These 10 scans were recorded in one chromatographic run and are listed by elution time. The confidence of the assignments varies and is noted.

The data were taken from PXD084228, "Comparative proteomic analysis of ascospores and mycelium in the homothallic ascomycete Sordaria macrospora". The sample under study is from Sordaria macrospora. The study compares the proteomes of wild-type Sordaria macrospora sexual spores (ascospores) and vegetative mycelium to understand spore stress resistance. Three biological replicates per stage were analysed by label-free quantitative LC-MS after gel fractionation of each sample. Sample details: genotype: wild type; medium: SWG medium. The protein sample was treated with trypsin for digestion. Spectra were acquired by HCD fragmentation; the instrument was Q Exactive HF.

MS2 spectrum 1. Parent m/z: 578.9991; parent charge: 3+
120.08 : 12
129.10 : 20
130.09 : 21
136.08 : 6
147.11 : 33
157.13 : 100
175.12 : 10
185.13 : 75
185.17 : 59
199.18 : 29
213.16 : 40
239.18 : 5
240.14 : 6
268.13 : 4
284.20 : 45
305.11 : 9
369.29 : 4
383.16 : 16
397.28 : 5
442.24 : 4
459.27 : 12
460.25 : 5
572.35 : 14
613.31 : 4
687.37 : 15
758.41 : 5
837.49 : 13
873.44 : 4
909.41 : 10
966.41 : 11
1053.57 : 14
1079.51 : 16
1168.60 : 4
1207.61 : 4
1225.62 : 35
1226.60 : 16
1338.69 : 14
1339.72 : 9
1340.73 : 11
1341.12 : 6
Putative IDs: {"AIVIIGDSEGH(cam)VGLGIK": "leaning"}
Peak identities: 129.10 (y1-H2O) | 130.09 (y1-NH3) | 147.11 (y1) | 157.13 (a2) | 185.13 (b2) | 185.17 (int(IV-CO)) | 213.16 (int(IV)) | 284.20 (b3) | 369.29 (a4) | 397.28 (b4) | 613.31 (y12^2) | 837.49 (y8) | 1053.57 (y10) | 1168.60 (y11) | 1207.61 (y12-H2O) | 1225.62 (y12) | 1338.69 (y13)

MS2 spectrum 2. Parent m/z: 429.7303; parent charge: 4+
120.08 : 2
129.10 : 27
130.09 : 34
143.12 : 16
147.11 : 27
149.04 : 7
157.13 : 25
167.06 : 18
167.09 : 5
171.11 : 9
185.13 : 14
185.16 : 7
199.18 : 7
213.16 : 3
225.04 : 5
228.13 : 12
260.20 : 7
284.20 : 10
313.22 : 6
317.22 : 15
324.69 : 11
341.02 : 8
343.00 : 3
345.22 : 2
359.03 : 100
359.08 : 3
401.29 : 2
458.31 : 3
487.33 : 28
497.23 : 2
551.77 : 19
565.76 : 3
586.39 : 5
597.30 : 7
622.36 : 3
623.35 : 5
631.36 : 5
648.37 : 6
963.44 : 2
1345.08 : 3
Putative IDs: {"AIVIIGDSEGHVGLGIK and a calcium ion in place of two protons (+37.947 Da), position not fixed by the fragments": "tentative"}
Peak identities: 129.10 (y1-H2O) | 130.09 (y1-NH3) | 147.11 (y1) | 157.13 (a2) | 185.13 (b2) | 228.13 (int(GLG)) | 260.20 (y2) | 284.20 (b3) | 317.22 (y3) | 487.33 (y5) | 565.76 (b11^2) | 586.39 (y6)

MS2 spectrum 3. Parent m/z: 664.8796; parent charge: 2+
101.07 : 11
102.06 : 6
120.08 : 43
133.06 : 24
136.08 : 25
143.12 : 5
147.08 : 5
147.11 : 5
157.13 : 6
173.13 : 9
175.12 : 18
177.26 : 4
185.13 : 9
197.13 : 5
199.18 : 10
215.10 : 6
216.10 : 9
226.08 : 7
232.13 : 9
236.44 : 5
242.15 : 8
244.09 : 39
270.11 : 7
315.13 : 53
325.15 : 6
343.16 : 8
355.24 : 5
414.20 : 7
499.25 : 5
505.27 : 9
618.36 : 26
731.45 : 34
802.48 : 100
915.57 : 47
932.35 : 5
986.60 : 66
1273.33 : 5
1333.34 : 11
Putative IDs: {"VN(deam)QAIALLTTGAR": "confident"}
Peak identities: 101.07 (Q immonium) | 157.13 (int(AI-CO)) | 175.12 (y1) | 185.13 (int(AI)) | 215.10 (b2) | 216.10 (int(N(deam)Q-CO)) | 244.09 (int(N(deam)Q)) | 315.13 (int(N(deam)QA)) | 325.15 (b3-H2O) | 343.16 (b3) | 414.20 (b4) | 505.27 (y5) | 618.36 (y6) | 731.45 (y7) | 802.48 (y8) | 915.57 (y9) | 986.60 (y10)

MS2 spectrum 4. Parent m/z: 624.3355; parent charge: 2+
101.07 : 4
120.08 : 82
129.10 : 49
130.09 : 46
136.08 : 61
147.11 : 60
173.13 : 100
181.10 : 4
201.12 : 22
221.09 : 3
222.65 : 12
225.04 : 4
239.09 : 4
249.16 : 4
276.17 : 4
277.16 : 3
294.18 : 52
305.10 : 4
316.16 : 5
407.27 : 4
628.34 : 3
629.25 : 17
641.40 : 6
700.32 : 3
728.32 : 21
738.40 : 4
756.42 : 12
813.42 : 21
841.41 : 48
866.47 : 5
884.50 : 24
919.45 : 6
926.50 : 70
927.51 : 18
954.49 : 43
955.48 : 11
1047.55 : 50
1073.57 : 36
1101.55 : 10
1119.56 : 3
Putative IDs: {"SLYQDVLIFK and a sodium ion in place of a proton (+21.982 Da), position not fixed by the fragments": "fairly confident"}
Peak identities: 101.07 (Q immonium) | 120.08 (F immonium) | 129.10 (y1-H2O) | 130.09 (y1-NH3) | 136.08 (Y immonium) | 147.11 (y1) | 173.13 (a2) | 201.12 (b2) | 276.17 (y2-H2O) | 277.16 (y2-NH3) | 294.18 (y2) | 407.27 (y3) | 629.25 (b5) | 700.32 (a6) | 728.32 (b6) | 756.42 (y6) | 813.42 (a7) | 841.41 (b7) | 866.47 (y7-H2O) | 884.50 (y7) | 926.50 (a8) | 954.49 (b8) | 1047.55 (y8) | 1073.57 (a9) | 1101.55 (b9)

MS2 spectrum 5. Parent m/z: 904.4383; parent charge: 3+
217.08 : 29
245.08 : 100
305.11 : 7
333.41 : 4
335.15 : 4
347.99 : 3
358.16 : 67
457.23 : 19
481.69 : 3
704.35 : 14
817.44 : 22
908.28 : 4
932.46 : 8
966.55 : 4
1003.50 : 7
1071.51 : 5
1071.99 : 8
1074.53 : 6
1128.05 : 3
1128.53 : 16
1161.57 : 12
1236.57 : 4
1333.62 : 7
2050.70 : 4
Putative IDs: {"DELVLSGNSLEGVSQSAADIQQIC(cam)R plus a sodium ion in place of a proton (+21.982 Da), site not determined": "fairly confident"}
Peak identities: 217.08 (a2) | 245.08 (b2) | 335.15 (y2) | 358.16 (b3) | 457.23 (b4) | 704.35 (y5) | 817.44 (y6) | 932.46 (y7) | 1003.50 (y8) | 1071.51 (y20^2) | 1074.53 (y9) | 1128.05 (y21^2) | 1161.57 (y10) | 1236.57 (b12)

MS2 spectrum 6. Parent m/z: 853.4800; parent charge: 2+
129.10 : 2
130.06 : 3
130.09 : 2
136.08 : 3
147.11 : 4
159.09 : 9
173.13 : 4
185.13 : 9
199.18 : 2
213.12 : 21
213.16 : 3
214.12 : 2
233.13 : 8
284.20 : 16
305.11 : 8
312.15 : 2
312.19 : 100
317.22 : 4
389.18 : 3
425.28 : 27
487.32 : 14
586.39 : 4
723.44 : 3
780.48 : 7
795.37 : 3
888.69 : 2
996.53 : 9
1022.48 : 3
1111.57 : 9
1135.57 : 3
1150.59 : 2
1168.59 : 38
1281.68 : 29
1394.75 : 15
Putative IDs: {"(fo)-AIVIIGDSEGHVGLGIK": "fairly confident"}
Peak identities: 129.10 (y1-H2O) | 130.09 (y1-NH3) | 147.11 (y1) | 185.13 (a2) | 213.12 (b2) | 213.16 (int(IV)) | 284.20 (a3) | 312.19 (b3) | 317.22 (y3) | 425.28 (b4) | 487.32 (y5) | 586.39 (y6) | 723.44 (y7) | 780.48 (y8) | 996.53 (y10) | 1111.57 (y11) | 1150.59 (y12-H2O) | 1168.59 (y12) | 1281.68 (y13) | 1394.75 (y14)

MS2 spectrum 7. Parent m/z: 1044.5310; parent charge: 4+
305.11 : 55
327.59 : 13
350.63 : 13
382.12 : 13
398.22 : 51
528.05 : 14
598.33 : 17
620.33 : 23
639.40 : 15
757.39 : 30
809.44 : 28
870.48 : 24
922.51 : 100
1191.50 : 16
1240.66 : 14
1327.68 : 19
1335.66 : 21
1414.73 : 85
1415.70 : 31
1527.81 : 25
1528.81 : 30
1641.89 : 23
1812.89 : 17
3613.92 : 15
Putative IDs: {"LHFISPNIWC(cam)AGAGTAADTEFTTALISSQLELHSLSTGR with an M+2 precursor": "fairly confident"}
Peak identities: 398.22 (b3) | 598.33 (b5) | 620.33 (y6) | 757.39 (y7) | 809.44 (b7) | 870.48 (y8) | 922.51 (b8) | 1240.66 (y11) | 1327.68 (y12) | 1414.73 (y13) | 1527.81 (y14) | 1528.81 (y14 M+1)

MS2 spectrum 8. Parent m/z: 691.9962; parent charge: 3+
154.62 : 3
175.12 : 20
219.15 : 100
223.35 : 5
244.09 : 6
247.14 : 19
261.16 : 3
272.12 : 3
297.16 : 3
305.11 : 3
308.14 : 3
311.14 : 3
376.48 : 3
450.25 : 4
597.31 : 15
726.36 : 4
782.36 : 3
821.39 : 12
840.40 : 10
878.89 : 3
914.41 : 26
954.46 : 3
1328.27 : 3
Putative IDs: {"FVADGVFYAELNEFFQR with a sodium ion in place of a proton (+21.982 Da); the site is not settled": "fairly confident"}
Peak identities: 175.12 (y1) | 219.15 (a2) | 247.14 (b2) | 272.12 (int(DGV)) | 311.14 (int(FY)) | 450.25 (y3) | 597.31 (y4) | 726.36 (y5) | 821.39 (y13^2) | 840.40 (y6) | 878.89 (y14^2) | 914.41 (y15^2)

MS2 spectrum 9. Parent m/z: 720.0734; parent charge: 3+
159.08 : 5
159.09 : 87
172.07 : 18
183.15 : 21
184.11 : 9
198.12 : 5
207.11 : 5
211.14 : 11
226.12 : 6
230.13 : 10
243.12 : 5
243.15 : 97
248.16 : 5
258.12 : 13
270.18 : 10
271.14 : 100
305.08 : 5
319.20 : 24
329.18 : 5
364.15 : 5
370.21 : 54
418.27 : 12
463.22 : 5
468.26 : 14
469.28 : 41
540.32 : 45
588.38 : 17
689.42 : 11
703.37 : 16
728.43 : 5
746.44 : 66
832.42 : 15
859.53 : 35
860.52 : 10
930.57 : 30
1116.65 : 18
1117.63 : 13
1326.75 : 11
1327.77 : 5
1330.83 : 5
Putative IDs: {"(cam)-NVVVAYEPIWAIGTGLVATK": "fairly confident"}
Peak identities: 159.08 (int(GT)) | 159.09 (W immonium) | 172.07 (b1) | 183.15 (int(PI-CO)) | 211.14 (int(PI)) | 230.13 (int(WA-CO)) | 243.15 (a2) | 248.16 (y2) | 258.12 (int(WA)) | 270.18 (int(VVA)) | 271.14 (b2) | 319.20 (y3) | 329.18 (int(IGTG)) | 364.15 (int(AYE)) | 370.21 (b3) | 418.27 (y4) | 463.22 (int(VAYE)) | 468.26 (int(PIWA)) | 469.28 (b4) | 540.32 (b5) | 588.38 (y6) | 689.42 (y7) | 703.37 (b6) | 728.43 (y8-H2O) | 746.44 (y8) | 832.42 (b7) | 859.53 (y9) | 930.57 (y10) | 1116.65 (y11)

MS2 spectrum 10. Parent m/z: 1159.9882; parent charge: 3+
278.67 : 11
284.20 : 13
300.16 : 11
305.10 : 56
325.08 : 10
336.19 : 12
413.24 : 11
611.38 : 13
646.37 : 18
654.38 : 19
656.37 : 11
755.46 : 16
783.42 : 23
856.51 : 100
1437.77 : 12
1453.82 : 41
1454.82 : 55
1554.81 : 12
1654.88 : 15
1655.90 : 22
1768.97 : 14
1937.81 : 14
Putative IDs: {"GLIEVAAEVAPNAFILVISN(deam)PVNSTVPISAEVLK with an M+2 precursor": "tentative", "GLIEVAAEVAPNAFILVISNPVN(deam)STVPISAEVLK with an M+2 precursor": "doubtful", "GLIEVAAEVAPN(deam)AFILVISNPVNSTVPISAEVLK with an M+2 precursor": "doubtful", "GLIEVAAEVAPNAFILVISNPVNSTVPISAEVLK with an M+3 precursor": "doubtful"}
Peak identities under the best match: 284.20 (b3) | 413.24 (b4) | 646.37 (y6) | 654.38 (b7) | 656.37 (int(PNAFIL)) | 783.42 (b8) | 856.51 (y8) | 1453.82 (y14) | 1454.82 (y14 M+1) | 1655.90 (y16) | 1768.97 (y17)